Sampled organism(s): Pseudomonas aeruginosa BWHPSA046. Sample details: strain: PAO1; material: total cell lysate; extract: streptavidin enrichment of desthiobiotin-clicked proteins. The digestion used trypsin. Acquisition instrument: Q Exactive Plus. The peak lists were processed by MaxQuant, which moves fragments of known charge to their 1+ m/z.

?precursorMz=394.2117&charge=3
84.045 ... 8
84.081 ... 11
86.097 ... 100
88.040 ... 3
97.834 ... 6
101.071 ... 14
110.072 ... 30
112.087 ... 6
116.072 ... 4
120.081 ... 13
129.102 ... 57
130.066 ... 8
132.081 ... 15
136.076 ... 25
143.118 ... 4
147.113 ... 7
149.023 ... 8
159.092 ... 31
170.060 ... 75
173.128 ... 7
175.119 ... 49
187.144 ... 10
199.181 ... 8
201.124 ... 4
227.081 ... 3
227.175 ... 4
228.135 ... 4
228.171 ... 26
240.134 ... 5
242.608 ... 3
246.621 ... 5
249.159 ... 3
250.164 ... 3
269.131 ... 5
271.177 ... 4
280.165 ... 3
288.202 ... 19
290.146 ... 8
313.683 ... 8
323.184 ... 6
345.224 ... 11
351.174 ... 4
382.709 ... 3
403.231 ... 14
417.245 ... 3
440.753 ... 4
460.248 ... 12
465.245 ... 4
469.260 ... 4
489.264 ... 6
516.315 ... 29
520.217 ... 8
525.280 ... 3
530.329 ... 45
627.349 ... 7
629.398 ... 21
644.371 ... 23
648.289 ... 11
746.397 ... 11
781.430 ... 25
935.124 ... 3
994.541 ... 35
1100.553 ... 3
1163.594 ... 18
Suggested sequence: WGGVHQLIDR (99%)
Mods: none; Calculated monoisotopic mass: 1179.6149 Da; Share of listed intensity explained: 47%; Organism: Pseudomonas aeruginosa; Measured neutral mass: 1179.613 Da; Residues whose order the peaks leave open: none
Fragment matches:
175.119,y1
290.146,y2
403.231,y3
516.315,y4
644.371,y5
781.430,y6
440.753,y7²⁺
469.260,y8²⁺
994.541,y9
269.131,b5²⁺
627.349,y5-NH3
313.683,y5-H2O²⁺
382.709,y6-NH3²⁺
489.264,y9-NH3²⁺
648.289,b6-NH3
199.181,internal LI-CO
227.175,internal LI
84.045,imm. Q-NH3
86.097,imm. L/I
88.040,imm. D
101.071,imm. Q
110.072,imm. H
112.087,imm. R-NH3
159.092,imm. W